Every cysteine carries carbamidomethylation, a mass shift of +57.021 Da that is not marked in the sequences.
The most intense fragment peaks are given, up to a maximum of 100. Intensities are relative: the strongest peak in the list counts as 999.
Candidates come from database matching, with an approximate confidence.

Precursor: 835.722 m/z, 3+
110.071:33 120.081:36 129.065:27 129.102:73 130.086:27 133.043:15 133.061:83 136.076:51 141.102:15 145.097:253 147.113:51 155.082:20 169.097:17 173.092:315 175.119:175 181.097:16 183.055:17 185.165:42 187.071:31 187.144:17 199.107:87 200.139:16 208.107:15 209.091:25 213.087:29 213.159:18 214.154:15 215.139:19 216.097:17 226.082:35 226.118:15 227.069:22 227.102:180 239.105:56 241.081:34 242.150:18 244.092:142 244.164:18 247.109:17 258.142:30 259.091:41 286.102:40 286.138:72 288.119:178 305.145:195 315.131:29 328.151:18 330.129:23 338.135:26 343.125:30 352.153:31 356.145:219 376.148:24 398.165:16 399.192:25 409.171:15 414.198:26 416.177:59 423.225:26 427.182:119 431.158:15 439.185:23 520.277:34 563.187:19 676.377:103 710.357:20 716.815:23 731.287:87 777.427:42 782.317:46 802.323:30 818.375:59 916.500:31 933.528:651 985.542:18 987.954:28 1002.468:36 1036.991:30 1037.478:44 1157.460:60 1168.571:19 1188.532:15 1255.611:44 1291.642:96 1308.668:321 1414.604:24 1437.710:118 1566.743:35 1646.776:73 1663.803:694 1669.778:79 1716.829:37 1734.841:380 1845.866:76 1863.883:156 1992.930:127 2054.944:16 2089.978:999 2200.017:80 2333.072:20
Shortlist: {"TADQPEEAPEEPYDTRPLYQR": "firm"}
Formula: C108H161N29O40
Calculated mass: 2504.1456 Da
Share of listed intensity explained: 77%
Bonds covered: 13 of 20
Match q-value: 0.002
Measured neutral mass: 2504.144 Da
Order not shown by the fragments: T1-A2, P12-D14, T15-R16, P17-Q20
Peaks accounted for:
ion	m/z
imm Y	136.076
AP-CO internal	141.102
a2	145.097
b2-H2O	155.082
AP internal	169.097
b2	173.092
y1	175.119
AD internal	187.071
PE-CO internal	199.107
PE-H2O internal	209.091
DQ-CO internal	216.097
QP internal	226.118
PE internal	227.102
EE-H2O internal	241.081
DQ internal	244.092
EE internal	259.091
b3	288.119
ADQ internal	315.131
EEA internal	330.129
PEE-H2O internal	338.135
PEE internal	356.145
PYD internal	376.148
b4-H2O	398.165
b4	416.177
PEEA internal	427.182
y5	676.377
y11-H2O++	710.357
PEEPYD internal	731.287
y7-NH3	916.500
y7	933.528
y16-H2O++	987.954
y10-NH3	1291.642
y10	1308.668
y11	1437.710
y12	1566.743
y13-NH3	1646.776
y13	1663.803
y14-H2O	1716.829
y14	1734.841
y15-H2O	1845.866
y15	1863.883
y16	1992.930
y17	2089.978
y18-H2O	2200.017
y19	2333.072

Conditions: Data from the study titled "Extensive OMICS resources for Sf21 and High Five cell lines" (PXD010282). Species listed for the study: Spodoptera frugiperda and Trichoplusia ni. Recorded for this sample: strain: Sf21; material: cells; extract: tryptic peptides, high pH reversed-phase prefractionated; method: MaxQuant Andromeda peak list, HCD FTMS. Protease for the digest: trypsin. The peak lists were processed by MaxQuant, which moves fragments of known charge to their 1+ m/z.